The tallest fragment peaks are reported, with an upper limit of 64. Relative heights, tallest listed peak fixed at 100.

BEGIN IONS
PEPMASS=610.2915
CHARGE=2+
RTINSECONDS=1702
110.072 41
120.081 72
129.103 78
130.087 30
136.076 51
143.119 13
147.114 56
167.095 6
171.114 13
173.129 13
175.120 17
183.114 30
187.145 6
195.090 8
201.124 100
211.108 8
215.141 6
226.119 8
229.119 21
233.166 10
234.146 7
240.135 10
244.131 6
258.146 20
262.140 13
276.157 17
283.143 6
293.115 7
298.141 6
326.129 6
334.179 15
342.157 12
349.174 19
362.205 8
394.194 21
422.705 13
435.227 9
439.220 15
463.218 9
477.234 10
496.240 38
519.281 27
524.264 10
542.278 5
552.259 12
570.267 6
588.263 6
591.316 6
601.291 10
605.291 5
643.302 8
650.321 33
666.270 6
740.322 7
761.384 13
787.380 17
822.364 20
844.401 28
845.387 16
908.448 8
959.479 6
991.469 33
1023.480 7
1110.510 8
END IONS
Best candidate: EVFGHMGLSDK (confidence 99%)
PTMs: none
Elemental formula: C53H82N14O17S
Monoisotopic mass: 1218.5703 Da
Error: -1.5 ppm
Explained intensity: 68%
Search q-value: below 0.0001
Stretches of unproven order: E1-V2, G7-L8
Interpreted peaks: 201.124 a2+ | 129.103 y1-H2O+ | 120.081 imm(F) | 147.114 y1+ | 110.072 imm(H) | 496.240 y9++ | 991.469 y9+ | 650.321 y6+ | 130.087 y1-NH3+ | 844.401 y8+ | 519.281 y5+ | 394.194 y7++ | 229.119 b2+ | 258.146 internal GLS | 349.174 y3+ | 787.380 y7+ | 171.114 internal GL | 262.140 y2+ | 143.119 internal GL-CO | 422.705 y8++ | 552.259 b5-H2O+ | 342.157 b6-H2O++ | 601.291 precursor-H2O++ | 240.135 internal GLS-H2O | 211.108 b2-H2O+ | 195.090 internal GH | 740.322 b7-H2O+ | 570.267 b5+ | 167.095 internal GH-CO | 326.129 internal GHM | 244.131 y2-H2O+ | 542.278 a5+

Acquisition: Proteolysis: trypsin. Fragmented by HCD.